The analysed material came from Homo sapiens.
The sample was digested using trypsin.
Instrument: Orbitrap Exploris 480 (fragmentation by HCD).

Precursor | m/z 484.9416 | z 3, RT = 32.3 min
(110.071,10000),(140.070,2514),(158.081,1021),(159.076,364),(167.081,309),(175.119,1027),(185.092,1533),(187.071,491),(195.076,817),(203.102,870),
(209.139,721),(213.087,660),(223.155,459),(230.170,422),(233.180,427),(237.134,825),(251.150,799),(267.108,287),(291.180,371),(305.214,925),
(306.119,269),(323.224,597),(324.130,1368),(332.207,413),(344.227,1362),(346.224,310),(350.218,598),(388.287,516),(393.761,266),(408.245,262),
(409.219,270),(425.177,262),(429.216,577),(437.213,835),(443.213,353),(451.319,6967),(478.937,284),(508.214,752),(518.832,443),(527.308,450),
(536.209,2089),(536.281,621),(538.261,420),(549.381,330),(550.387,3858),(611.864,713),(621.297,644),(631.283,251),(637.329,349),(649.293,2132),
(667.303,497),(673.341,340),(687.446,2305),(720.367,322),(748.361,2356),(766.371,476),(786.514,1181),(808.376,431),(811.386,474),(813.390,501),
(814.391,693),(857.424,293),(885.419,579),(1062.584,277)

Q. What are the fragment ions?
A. [(451.32, "y1 +K[TMTpro]"), (550.39, "y2 +V"), (687.45, "y3 +H"), (344.23, "y3++"), (786.51, "y4 +V"), (393.76, "y4++"), (518.83, "y6++ +HL"), (611.86, "y8++ +GE"), (408.25, "y8+++"), (667.30, "b6"), (766.37, "b7 +V"), (213.09, "b2-H2O"), (536.21, "b5-H2O"), (649.29, "b6-H2O"), (748.36, "b7-H2O"), (885.42, "b8-H2O"), (443.21, "b8-H2O++"), (203.10, "a2"), (478.94, "precursor-H2O+++"), (159.08, "TG internal"), (187.07, "GE internal"), (209.14, "VH-CO internal"), (223.16, "HL-CO internal"), (237.13, "VH internal"), (251.15, "HL internal"), (267.11, "EH internal"), (306.12, "GEH-H2O internal"), (324.13, "GEH internal"), (350.22, "HLV internal"), (425.18, "TGEH internal"), (437.21, "GEHL internal"), (110.07, "H immonium"), (305.21, "cleaved tag")]

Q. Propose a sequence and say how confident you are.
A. ETGEHLVHVK[TMTpro]
Conf.: confident